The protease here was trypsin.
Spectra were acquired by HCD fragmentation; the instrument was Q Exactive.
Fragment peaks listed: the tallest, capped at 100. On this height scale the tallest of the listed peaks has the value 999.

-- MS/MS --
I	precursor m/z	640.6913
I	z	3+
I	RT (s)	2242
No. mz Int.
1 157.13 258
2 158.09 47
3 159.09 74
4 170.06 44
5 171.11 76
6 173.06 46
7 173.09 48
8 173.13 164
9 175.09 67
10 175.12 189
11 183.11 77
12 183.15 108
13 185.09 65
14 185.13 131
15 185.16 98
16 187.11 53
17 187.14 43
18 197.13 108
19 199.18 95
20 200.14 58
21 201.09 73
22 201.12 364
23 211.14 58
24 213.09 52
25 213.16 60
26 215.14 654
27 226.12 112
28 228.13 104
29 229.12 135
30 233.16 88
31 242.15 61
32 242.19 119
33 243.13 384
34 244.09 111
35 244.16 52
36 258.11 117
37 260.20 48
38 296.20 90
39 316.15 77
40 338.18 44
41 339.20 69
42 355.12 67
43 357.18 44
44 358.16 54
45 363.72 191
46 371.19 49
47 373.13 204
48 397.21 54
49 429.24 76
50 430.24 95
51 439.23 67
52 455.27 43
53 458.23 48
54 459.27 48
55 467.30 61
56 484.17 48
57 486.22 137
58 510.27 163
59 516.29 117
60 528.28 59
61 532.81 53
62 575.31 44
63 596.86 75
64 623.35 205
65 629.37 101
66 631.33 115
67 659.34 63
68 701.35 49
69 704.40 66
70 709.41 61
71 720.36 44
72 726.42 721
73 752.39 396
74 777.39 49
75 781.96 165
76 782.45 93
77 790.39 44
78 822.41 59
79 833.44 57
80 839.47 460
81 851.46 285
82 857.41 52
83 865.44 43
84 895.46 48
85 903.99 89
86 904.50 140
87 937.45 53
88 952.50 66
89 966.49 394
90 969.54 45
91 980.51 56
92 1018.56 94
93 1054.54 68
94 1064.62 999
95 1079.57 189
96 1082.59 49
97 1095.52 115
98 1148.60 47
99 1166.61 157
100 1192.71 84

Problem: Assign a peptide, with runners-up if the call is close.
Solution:
1. LEDGAELKPQIPLLNNR [confident, 99%]

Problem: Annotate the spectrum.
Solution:
  158.09 y1-NH3
  175.12 y1
  215.14 a2
  243.13 b2
  244.09 int. DGA
  258.11 int. GAE
  339.20 int. PQI
  358.16 b3
  363.72 y6²⁺
  371.19 int. GAEL
  373.13 int. EDGA
  458.23 a5
  467.30 int. LKPQ
  486.22 b5
  516.29 y4
  532.81 y9²⁺
  596.86 y10²⁺
  629.37 y5
  726.42 y6
  781.96 y14²⁺
  839.47 y15²⁺
  903.99 y16²⁺
  904.50 y16²⁺+i
  1064.62 y9
  1192.71 y10

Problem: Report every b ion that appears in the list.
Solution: b2, b3 and b5.

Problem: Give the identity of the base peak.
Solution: m/z 1064.62 is due to y9, that is, the last 9 residues (PQIPLLNNR), charge 1+.

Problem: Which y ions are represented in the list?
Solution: y1, y4, y5, y6, y9, y10, y14, y15 and y16.

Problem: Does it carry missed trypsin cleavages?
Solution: It has none.